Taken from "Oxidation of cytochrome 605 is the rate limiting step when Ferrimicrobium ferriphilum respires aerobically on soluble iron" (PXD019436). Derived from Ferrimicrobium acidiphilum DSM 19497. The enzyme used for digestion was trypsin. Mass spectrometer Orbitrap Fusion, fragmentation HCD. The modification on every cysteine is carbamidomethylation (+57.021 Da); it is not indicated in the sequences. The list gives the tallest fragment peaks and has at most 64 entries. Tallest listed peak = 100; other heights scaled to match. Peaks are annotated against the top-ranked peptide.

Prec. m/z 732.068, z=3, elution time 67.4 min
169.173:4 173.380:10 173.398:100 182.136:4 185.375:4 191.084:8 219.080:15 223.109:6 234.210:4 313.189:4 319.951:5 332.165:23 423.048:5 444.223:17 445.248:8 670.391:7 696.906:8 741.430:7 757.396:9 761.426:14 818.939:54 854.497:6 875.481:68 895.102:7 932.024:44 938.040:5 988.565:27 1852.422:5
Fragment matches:
444.223 → y4
670.391 → y6
741.430 → y7
696.906 → y13++
761.426 → y14++
818.939 → y15++
875.481 → y16++
932.024 → y17++
988.565 → y18++
219.080 → b2
332.165 → b3
445.248 → b4
191.084 → a2
Candidate peptides: {"SMLLIDEADRPVLALLPGDR": "confident"}
Molecular formula: C96H164N26O30S | Bonds covered: 9 of 19 | From protein: Proline--tRNA ligase (proS, A0A0D8FWE4) | Position in protein: 284-303 | Measured neutral mass: 2193.182 Da | Order not fixed by the main ion series: S1-M2, A8-L13, P17-R20